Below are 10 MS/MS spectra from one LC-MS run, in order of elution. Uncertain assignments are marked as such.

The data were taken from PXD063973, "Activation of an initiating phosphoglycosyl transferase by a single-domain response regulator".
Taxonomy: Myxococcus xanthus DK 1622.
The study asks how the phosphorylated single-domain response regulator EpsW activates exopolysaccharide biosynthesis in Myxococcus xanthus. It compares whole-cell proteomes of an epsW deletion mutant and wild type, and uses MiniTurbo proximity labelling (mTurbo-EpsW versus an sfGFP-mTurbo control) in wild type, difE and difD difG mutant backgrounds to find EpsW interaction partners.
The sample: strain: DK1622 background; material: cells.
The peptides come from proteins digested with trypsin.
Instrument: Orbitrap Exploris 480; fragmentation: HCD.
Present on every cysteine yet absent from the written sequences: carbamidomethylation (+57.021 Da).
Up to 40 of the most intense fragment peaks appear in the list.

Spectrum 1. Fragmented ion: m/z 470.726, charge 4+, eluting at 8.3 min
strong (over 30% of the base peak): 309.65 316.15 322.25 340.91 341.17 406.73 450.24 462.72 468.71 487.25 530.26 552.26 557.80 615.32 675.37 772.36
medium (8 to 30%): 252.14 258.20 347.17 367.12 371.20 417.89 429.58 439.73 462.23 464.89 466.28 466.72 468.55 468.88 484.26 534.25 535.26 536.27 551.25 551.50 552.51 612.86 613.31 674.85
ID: EGSEEPHHVHKEAHTR
Probability correct: 0.99
Other contenders: none
Modifications: none | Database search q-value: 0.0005 | Neutral mass: 1878.875 Da
Matched peaks:
371.20 → y6++
417.89 → y10+++
439.73 → y7++
450.24 → y11+++
484.26 → y4
536.27 → y13+++
557.80 → y9++
613.31 → y5
674.85 → y11++

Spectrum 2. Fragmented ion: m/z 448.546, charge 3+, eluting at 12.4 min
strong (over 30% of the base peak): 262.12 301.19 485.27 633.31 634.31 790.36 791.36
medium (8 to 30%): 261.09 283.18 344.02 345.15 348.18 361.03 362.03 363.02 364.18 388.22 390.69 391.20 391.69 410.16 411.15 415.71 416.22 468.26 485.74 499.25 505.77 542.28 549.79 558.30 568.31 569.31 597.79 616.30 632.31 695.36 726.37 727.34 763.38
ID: MELGSVHEGQEK
Probability correct: 0.90
Other contenders: none
Modifications: none | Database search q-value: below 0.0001 | Neutral mass: 1342.616 Da
Matched peaks:
261.09 → b2
364.18 → y6++
485.74 → y9++
542.28 → y10++
597.79 → y11-H2O++
727.34 → y6
Likely co-fragmented peptide: NFM[+15.9949]PSPGK, charge 2, m/z 447.21; its peaks: b2 262.12, y3 301.19, y4 388.22, y5 485.27, y6 632.31

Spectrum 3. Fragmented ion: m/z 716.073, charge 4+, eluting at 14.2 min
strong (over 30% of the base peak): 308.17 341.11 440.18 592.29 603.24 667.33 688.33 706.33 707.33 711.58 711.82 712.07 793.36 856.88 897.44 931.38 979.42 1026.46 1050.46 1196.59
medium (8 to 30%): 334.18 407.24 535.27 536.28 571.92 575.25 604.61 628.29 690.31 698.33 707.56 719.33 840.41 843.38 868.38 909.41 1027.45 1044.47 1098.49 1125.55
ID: STEEHFEALSNDKSHVAGESNGCVTR
Probability correct: 0.90
Other contenders: none
Modifications: only the fixed ones | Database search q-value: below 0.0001 | Neutral mass: 2860.263 Da
Matched peaks:
308.17 → int HVA
535.27 → y4
592.29 → y5
604.61 → b16+++
628.29 → b17+++
690.31 → b19+++
706.33 → y6
711.58 → prec-H2O++++
711.82 → prec-NH3++++
712.07 → prec-NH3++++ M+1
719.33 → b20+++
793.36 → y7
856.88 → b15++
909.41 → y17++
931.38 → b8
979.42 → y9
1026.46 → b9-H2O
1044.47 → b9
1050.46 → y10

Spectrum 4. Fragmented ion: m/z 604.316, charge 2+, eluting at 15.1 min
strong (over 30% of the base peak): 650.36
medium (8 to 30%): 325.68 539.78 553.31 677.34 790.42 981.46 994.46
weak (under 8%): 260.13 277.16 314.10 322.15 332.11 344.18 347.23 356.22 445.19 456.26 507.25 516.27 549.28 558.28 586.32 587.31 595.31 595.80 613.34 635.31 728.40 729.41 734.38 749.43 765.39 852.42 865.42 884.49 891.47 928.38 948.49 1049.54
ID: LLESDPPPSPR
Probability correct: 0.90
Other contenders: none
Modifications: none | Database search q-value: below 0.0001 | Neutral mass: 1206.617 Da
Matched peaks:
277.16 → y5++
314.10 → int ESD-H2O
325.68 → y6++
332.11 → int ESD
356.22 → b3
445.19 → int LESD
456.26 → y4
553.31 → y5
558.28 → b5
595.31 → prec-H2O++
595.80 → prec-NH3++
650.36 → y6
734.38 → b7-H2O
765.39 → y7
852.42 → y8
981.46 → y9
Likely co-fragmented peptide: SATGTLQQVM[+15.9949]R, charge 2, m/z 604.31; its peaks: b3 260.13, y2 322.15, y4 549.28, y5 677.34, y6 790.42, y7 891.47, y8 948.49, y9 1049.54

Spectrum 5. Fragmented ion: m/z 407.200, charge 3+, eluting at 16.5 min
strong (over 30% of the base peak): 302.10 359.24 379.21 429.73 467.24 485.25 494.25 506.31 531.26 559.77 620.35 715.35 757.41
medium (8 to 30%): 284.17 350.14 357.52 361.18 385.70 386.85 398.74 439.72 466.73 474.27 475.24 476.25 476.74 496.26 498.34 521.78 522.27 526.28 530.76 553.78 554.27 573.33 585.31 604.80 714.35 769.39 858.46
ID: TMETHNFLAR
Probability correct: 0.99
Other contenders: none
Modifications: none | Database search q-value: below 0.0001 | Neutral mass: 1218.578 Da
Matched peaks:
359.24 → y3
379.21 → y6++
429.73 → y7++
485.25 → y8-H2O++
494.25 → y8++
506.31 → y4
559.77 → y9++
620.35 → y5
757.41 → y6
858.46 → y7

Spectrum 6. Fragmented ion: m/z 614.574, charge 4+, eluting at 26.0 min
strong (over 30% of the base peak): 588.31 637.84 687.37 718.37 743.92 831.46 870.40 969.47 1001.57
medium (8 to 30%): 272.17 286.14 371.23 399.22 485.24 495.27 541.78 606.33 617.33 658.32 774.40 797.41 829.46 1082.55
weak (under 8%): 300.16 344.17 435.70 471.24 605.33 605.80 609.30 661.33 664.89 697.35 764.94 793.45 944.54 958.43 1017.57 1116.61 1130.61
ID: GSLREDPDVIVVGELRDTETVR
Probability correct: 0.90
Other contenders: none
Modifications: none | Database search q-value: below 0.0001 | Neutral mass: 2454.267 Da
Matched peaks:
286.14 → int VGE
300.16 → int GEL
399.22 → int VGEL
435.70 → b8++
485.24 → b9++
495.27 → y8++
541.78 → b10++
588.31 → y10++
605.33 → y5
637.84 → y11++
658.32 → b6
687.37 → y12++
743.92 → y13++
793.45 → y14++
870.40 → b8
969.47 → b9
1082.55 → b10

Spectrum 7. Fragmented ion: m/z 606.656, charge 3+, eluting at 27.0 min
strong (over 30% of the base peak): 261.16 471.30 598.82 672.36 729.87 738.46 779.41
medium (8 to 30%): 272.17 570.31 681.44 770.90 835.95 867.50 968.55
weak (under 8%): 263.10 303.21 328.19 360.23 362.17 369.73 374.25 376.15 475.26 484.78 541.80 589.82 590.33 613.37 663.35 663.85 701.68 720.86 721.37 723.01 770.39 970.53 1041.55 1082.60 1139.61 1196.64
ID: FLVDFGGNTEGPLPAKR
Probability correct: 0.99
Other contenders: none
Modifications: none | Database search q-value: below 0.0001 | Neutral mass: 1816.946 Da
Matched peaks:
261.16 → b2
263.10 → int DF
303.21 → y2
328.19 → int LVD
360.23 → b3
362.17 → int VDF
369.73 → y7++
374.25 → y3
471.30 → y4
475.26 → b4
484.78 → y9++
541.80 → y10++
570.31 → y11++
589.82 → y12-H2O++
598.82 → y12++
663.35 → y13-H2O++
663.85 → y13-NH3++
672.36 → y13++
681.44 → y6
720.86 → y14-H2O++
729.87 → y14++
738.46 → y7
770.39 → y15-H2O++
770.90 → y15-NH3++
779.41 → y15++
835.95 → y16++
867.50 → y8
968.55 → y9
1082.60 → y10
1139.61 → y11
1196.64 → y12

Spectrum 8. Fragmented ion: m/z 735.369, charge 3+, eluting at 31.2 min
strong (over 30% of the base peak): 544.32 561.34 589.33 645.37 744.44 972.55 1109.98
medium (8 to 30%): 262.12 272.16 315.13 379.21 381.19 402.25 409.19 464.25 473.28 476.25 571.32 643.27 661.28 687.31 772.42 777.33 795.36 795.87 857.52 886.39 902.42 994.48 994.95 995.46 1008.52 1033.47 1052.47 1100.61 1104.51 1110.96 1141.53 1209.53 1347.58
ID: ASGAESGTPQFAQDLVTAAVQR
Probability correct: 0.99
Other contenders: none
Modifications: none | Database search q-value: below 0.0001 | Neutral mass: 2203.085 Da
Matched peaks:
272.16 → int VTA
315.13 → int AQD
402.25 → y3
473.28 → y4
544.32 → y5
643.27 → b8-H2O
645.37 → y6
661.28 → b8
687.31 → int PQFAQD
744.44 → y7
772.42 → y14++
857.52 → y8
886.39 → b10
972.55 → y9
1033.47 → b11
1100.61 → y10
1104.51 → b12
1347.58 → b14
Likely co-fragmented peptide: GFGFIAQDDGGADVFCHHTAIQTDGFR, charge 4, m/z 735.58; its peaks: b3 262.12, y3 379.21, b4 409.19, y9 1008.52

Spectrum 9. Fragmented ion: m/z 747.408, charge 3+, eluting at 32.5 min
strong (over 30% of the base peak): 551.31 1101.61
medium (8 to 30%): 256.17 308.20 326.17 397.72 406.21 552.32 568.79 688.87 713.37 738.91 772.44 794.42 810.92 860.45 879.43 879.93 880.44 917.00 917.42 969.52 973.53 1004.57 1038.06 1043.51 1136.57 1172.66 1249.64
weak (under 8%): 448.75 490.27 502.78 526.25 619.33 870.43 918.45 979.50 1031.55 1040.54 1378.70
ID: LAAMPEVVSVAAPPLPEQPAPR
Probability correct: 0.60
Other contenders: none
Neutral mass: 2239.202 Da
Matched peaks:
256.17 → b3
308.20 → int PPL
326.17 → int PEV
397.72 → y7++
502.78 → y9++
551.31 → y10++
794.42 → y7
1004.57 → y9
1101.61 → y10
1172.66 → y11

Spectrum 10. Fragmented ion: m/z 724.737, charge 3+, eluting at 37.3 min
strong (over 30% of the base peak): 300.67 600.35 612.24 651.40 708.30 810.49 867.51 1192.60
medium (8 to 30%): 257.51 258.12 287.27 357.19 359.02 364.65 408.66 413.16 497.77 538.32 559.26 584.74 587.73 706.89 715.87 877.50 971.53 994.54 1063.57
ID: LPVVELPEADELGPIPGALSR
Probability correct: 0.90
Other contenders: none
Modifications: none | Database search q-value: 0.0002 | Neutral mass: 2171.189 Da
Matched peaks:
300.67 → y6++
538.32 → b5
600.35 → y6
651.40 → b6
810.49 → y8
867.51 → y9
877.50 → b8
1063.57 → b10
1192.60 → b11